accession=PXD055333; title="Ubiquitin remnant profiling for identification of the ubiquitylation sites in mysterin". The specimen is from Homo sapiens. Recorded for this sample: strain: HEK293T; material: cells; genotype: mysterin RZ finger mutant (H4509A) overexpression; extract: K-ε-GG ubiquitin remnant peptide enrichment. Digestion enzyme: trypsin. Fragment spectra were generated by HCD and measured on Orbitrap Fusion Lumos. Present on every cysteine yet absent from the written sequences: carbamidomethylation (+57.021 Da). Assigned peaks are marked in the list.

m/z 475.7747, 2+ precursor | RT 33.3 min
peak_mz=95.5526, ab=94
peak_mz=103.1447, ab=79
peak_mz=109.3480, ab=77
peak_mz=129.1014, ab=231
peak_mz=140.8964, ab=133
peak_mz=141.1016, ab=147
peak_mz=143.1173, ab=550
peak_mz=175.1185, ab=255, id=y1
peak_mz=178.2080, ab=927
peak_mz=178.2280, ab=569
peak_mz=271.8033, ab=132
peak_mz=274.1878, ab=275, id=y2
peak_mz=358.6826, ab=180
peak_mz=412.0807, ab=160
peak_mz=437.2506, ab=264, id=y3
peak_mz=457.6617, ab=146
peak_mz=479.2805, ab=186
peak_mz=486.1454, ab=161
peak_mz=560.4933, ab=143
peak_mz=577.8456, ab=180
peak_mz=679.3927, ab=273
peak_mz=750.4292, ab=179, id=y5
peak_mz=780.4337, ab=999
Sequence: TVK(+114.04)AYVR
Match confidence: 98%
Elemental formula: C42H71N13O12; Organism: Homo sapiens; Precursor neutral mass: 949.535 Da; Stretches of unproven order: T1-V2, K3-A4